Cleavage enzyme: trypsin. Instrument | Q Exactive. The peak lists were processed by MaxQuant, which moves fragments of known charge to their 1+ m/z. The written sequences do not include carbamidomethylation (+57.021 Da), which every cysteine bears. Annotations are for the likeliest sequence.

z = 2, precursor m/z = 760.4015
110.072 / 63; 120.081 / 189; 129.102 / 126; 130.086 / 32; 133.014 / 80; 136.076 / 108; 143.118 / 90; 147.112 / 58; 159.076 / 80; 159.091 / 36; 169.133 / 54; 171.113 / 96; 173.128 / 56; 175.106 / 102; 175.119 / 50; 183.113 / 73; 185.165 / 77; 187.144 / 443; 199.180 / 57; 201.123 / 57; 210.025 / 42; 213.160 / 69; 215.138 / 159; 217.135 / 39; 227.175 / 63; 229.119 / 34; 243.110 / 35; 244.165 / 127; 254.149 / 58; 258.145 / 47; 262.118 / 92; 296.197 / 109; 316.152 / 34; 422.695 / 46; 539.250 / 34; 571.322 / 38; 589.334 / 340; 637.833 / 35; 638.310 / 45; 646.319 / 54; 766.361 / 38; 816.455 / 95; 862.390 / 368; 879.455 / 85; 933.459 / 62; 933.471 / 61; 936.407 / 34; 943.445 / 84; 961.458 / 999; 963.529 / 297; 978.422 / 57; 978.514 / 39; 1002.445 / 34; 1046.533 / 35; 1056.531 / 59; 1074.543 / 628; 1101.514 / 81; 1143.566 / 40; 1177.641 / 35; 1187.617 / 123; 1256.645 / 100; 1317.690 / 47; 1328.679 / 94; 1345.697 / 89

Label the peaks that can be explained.
175.106,y2+
258.145,internal SAV
316.152,internal VSE
422.695,b8-H2O++
637.833,b12++
646.319,b6+
862.390,b8+
933.459,a9+
943.445,b9-H2O+
961.458,b9+
1056.531,b10-H2O+
1074.543,b10+
1187.617,b11+
1256.645,b12-H2O+
1328.679,b13-NH3+
1345.697,b13+

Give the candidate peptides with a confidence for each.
{"SRDSTVSEVILSAVG": 0.99}

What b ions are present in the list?
b6, b8, b9, b10, b11, b12 and b13.

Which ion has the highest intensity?
The ion observed at m/z 961.458 is b9+. It represents the first 9 residues (SRDSTVSEV), charge 1+.

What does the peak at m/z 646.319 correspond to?
m/z 646.319 is identified as b6+, representing the first 6 residues (SRDSTV), charge 1+.

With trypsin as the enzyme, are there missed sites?
1 missed: after R2.